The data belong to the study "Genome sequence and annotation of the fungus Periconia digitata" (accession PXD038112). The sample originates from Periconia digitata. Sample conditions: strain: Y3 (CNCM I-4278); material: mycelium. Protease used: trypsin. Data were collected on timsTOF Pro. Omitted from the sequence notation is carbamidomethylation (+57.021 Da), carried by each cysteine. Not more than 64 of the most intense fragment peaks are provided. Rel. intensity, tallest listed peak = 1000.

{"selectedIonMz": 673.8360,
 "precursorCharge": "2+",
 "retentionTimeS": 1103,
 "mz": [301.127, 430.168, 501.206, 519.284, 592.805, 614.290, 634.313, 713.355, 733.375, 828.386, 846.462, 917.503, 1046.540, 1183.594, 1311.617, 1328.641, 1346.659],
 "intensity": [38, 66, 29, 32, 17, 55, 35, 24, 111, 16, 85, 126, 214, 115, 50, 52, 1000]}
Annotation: {"301.127": "b2", "430.168": "b3", "501.206": "b4", "519.284": "y5", "614.290": "b5", "634.313": "y6", "713.355": "b6", "733.375": "y7", "828.386": "b7", "846.462": "y8", "917.503": "y9", "1046.540": "y10", "1183.594": "y11", "1346.659": "p"}
ID: YHEAIVDLSSGR
Chance of being right: 99%
Next best: nothing close
Backbone bonds with an ion: 7 of 11
From protein: Amine oxidase (PDIGIT_LOCUS8164, A0A9W4UI21)
Location: 94-105
Organism: Periconia digitata
Measured neutral mass: 1345.657 Da
Order taken from the database: L8-R12